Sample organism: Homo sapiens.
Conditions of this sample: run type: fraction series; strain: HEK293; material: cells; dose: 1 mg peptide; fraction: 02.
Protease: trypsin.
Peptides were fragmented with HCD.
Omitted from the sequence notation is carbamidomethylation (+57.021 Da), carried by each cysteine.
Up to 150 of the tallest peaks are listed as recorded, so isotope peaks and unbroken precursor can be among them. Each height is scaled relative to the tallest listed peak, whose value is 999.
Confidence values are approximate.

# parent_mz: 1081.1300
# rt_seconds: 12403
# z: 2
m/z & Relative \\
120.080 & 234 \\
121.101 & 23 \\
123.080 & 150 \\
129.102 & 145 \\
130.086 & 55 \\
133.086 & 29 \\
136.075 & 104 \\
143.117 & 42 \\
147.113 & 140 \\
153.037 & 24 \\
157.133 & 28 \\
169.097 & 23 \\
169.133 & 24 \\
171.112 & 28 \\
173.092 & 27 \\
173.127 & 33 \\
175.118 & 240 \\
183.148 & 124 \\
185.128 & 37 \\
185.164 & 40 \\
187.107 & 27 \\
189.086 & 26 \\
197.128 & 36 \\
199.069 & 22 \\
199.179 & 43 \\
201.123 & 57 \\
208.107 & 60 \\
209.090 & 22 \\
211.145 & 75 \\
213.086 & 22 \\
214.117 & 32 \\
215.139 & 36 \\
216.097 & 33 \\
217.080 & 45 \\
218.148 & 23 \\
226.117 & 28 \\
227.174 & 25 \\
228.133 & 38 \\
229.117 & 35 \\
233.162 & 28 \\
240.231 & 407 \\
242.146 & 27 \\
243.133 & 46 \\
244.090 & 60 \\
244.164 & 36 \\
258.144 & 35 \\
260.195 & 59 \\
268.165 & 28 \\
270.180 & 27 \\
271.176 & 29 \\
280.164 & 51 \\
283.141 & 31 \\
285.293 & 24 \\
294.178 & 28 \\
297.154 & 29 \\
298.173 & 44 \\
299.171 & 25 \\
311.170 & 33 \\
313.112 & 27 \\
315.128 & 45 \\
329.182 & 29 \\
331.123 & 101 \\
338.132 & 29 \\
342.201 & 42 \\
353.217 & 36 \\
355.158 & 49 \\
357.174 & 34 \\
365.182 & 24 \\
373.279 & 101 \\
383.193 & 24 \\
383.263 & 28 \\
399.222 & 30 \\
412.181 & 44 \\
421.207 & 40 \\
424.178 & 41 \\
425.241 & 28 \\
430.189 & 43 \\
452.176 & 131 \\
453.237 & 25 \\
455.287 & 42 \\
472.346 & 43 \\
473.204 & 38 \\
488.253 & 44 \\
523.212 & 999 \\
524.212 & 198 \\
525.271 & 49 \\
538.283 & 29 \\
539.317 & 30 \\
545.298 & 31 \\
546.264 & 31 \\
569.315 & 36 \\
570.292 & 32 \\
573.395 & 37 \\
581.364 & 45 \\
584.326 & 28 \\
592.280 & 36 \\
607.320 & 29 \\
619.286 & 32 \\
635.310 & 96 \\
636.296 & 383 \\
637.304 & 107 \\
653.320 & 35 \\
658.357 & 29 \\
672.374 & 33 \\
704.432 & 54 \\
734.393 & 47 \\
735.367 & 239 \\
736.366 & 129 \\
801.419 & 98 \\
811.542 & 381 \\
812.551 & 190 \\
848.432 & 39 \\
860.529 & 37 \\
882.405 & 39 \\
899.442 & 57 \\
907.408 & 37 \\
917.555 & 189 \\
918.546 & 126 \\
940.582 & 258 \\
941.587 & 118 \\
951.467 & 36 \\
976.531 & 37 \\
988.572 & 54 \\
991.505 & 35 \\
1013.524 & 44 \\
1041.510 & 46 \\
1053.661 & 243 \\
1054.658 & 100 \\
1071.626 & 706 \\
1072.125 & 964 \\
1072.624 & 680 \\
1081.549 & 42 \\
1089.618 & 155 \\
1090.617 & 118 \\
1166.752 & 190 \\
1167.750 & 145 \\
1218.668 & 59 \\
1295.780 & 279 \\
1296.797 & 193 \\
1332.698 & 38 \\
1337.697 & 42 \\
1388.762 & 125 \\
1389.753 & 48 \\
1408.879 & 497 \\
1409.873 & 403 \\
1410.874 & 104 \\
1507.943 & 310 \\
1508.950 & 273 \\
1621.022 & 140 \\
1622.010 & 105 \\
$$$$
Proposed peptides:
  QPENALVLELLEPLLSIIR via the M+1 peak (confidence 90%)
Calculated mass: 2159.2566 Da
Share of listed intensity explained: 65%
Backbone bonds with an ion: 11 of 18
Species: Homo sapiens
Measured neutral mass: 2160.245 Da (M+1 peak)
Matched peaks: b5-NH3+ at 523.21; parent-H2O++ iso1 at 1072.13; parent-H2O++ at 1071.63; parent-H2O++ iso2 at 1072.62; y12+ at 1408.88; y12+ iso1 at 1409.87; b6-NH3+ at 636.30; y7+ at 811.54; y13+ at 1507.94; y11+ at 1295.78; y13+ iso1 at 1508.95; y8+ at 940.58; y9+ at 1053.66; y1+ at 175.12; b7-NH3+ at 735.37; b5-NH3+ iso1 at 524.21; y7+ iso1 at 812.55; y10+ at 1166.75; y10+ iso1 at 1167.75; y14+ at 1621.02; b4-NH3+ at 452.18; b7-NH3+ iso1 at 736.37; internal-PL-CO at 183.15; y8+ iso1 at 941.59; b6-NH3+ iso1 at 637.30; y12+ iso2 at 1410.87; y9+ iso1 at 1054.66; b6-H2O+ at 635.31; internal-PL at 211.15; internal-EN at 244.09; b2-H2O+ at 208.11; internal-LS at 201.12; b3+ at 355.16; b7-H2O+ at 734.39; internal-LE at 243.13; internal-ENA at 315.13; internal-PENA at 412.18; internal-LL-CO at 199.18; internal-VLE at 342.20; internal-LVLE at 455.29; b8-NH3+ at 848.43; b12-NH3+ at 1332.70; internal-AL at 185.13; internal-LE-CO at 215.14; b6+ at 653.32; internal-EN-CO at 216.10; internal-LS-CO at 173.13; y2-NH3+ at 271.18; b3-NH3+ at 338.13; internal-AL-CO at 157.13; b2+ at 226.12; internal-NAL at 299.17; internal-LL at 227.17; b2-NH3+ at 209.09